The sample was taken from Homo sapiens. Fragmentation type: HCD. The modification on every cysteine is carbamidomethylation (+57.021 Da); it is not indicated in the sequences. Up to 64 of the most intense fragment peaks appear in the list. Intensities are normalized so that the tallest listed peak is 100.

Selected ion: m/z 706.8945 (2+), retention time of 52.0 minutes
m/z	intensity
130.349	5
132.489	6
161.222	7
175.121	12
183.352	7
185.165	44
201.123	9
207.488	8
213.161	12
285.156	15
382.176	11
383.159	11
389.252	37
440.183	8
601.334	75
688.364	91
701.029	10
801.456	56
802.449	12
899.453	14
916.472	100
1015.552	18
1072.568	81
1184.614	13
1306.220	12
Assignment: VLQGVDLSPDITR
Probability: 0.99
Next best: none close
Elemental formula: C61H105N17O21
Theoretical neutral mass: 1411.7671 Da
Explained intensity: 84%
Source protein: EPM2A-interacting protein 1 (EPM2AIP1, Q7L775)
Position in protein: 139-151
Ion assignments: {"175.121": "y(1)", "185.165": "a(2)", "201.123": "int. LS", "213.161": "b(2)", "285.156": "int. QGV", "389.252": "y(3)", "601.334": "y(5)", "688.364": "y(6)", "801.456": "y(7)", "899.453": "y(8)-NH3", "916.472": "y(8)", "1015.552": "y(9)", "1072.568": "y(10)"}